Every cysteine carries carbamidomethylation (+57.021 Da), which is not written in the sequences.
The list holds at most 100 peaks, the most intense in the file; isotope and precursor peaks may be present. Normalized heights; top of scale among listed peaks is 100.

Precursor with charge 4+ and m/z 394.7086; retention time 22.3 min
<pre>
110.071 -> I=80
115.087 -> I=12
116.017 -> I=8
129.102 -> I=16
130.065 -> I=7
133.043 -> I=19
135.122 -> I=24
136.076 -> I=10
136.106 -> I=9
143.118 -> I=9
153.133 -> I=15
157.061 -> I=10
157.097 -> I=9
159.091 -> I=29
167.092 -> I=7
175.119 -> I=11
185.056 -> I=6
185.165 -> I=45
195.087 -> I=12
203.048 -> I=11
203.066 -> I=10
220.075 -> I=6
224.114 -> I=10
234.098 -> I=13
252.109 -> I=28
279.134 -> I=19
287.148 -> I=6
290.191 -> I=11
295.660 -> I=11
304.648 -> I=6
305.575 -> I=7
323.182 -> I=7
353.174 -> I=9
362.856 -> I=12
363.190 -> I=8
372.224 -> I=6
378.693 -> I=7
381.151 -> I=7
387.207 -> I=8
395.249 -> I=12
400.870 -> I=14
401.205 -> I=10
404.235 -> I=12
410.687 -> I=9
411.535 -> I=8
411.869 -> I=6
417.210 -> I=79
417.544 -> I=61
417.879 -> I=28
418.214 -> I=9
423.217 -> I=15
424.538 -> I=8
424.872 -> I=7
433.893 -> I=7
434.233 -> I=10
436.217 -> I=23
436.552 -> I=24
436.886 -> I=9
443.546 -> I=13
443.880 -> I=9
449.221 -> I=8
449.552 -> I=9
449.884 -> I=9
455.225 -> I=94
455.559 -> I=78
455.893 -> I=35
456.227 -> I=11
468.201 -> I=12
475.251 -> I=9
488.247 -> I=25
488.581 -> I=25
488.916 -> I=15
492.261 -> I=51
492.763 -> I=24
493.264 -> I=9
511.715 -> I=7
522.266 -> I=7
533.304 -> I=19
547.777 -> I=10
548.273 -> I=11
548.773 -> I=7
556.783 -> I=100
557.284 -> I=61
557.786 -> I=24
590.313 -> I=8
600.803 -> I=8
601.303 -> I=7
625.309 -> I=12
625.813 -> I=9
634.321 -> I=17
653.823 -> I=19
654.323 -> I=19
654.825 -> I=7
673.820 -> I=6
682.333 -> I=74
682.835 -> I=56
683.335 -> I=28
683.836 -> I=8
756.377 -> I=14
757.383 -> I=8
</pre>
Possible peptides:
1. IVGGHEARPHSRPY (0.99)
Modified residues: none; Elemental formula: C69H106N24O19; Calculated monoisotopic mass: 1574.8066 Da; Cleavages seen: 9 of 13; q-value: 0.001; Neutral mass: 1574.805 Da
Explained peaks:
279.134  y(2)
522.266  y(4)
756.377  y(6)
378.693  y(6)^2
492.261  y(8)^2
556.783  y(9)^2
625.309  y(10)^2
417.210  y(10)^3
653.823  y(11)^2
436.217  y(11)^3
682.333  y(12)^2
455.225  y(12)^3
488.247  y(13)^3
547.777  y(9)-H2O^2
548.273  y(9)-NH3^2
673.820  y(12)-NH3^2
185.165  a(2)
129.102  int. VG-CO
157.097  int. VG
167.092  int. GH-CO
195.087  int. GH
252.109  int. GGH
381.151  int. GGHE
110.071  immonium H
136.076  immonium Y
417.544  y(10)^3 13C
417.879  y(10)^3 13C2
418.214  y(10)^3 13C3
436.552  y(11)^3 13C
436.886  y(11)^3 13C2
455.559  y(12)^3 13C
455.893  y(12)^3 13C2
456.227  y(12)^3 13C3
488.581  y(13)^3 13C
488.916  y(13)^3 13C2
492.763  y(8)^2 13C
493.264  y(8)^2 13C2
548.773  y(9)-NH3^2 13C
557.284  y(9)^2 13C
557.786  y(9)^2 13C2
625.813  y(10)^2 13C
654.323  y(11)^2 13C
654.825  y(11)^2 13C2
682.835  y(12)^2 13C
683.335  y(12)^2 13C2
683.836  y(12)^2 13C3
757.383  y(6) 13C

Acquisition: Taxonomy: Mus musculus. Conditions of this sample: treatment: pulsed SILAC heavy lysine diet. The sample was digested using trypsin. Fragmented using HCD.